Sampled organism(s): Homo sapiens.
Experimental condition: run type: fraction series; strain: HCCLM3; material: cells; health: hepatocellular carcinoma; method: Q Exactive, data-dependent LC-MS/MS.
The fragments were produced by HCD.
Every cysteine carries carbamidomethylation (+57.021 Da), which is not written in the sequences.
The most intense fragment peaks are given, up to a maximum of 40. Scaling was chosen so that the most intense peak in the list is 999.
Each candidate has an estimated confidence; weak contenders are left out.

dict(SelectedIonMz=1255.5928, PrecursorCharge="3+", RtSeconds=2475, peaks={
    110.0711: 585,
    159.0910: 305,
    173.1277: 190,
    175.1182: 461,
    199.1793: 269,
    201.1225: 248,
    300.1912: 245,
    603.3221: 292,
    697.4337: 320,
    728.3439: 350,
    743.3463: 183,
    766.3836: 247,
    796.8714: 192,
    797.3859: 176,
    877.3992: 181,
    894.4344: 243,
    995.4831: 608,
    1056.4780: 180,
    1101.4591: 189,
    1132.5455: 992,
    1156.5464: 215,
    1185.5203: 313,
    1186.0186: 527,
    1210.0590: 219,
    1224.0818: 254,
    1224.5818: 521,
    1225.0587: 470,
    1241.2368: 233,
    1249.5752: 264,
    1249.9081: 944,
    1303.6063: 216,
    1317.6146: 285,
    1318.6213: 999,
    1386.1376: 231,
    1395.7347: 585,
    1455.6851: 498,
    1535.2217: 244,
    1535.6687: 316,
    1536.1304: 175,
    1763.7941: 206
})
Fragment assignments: {"Imm-H": 110.0711, "Imm-W": 159.0910, "a_2": 173.1277, "y_1": 175.1182, "b_2": 201.1225, "b_3": 300.1912, "y_5": 603.3221, "b_6": 697.4337, "y_11++": 728.3439, "y_6": 766.3836, "y_12++": 796.8714, "y_7": 894.4344, "y_8": 995.4831, "y_9": 1132.5455, "y_18++": 1185.5203, "y_18++ iso1": 1186.0186, "b_20++": 1224.0818, "b_20++ iso1": 1224.5818, "p-H2O+++": 1249.5752, "p-NH3+++": 1249.9081, "y_10": 1318.6213, "b_12": 1395.7347, "y_11": 1455.6851}
Rank 1: SLVLQRPQTWADCVTWACHHWHTQYSNNIR
How sure: good
Other contenders: -
Formula: C166H242N52O46S2; Monoisotopic mass: 3763.7637 Da; Precursor mass error: -1.9 ppm; Share of listed intensity explained: 72%; Protein match: Ubiquitin-like modifier-activating enzyme 1 (UBA1, P22314); Protein positions: 694-723; Protein's organism: Homo sapiens; Observed mass: 3763.757 Da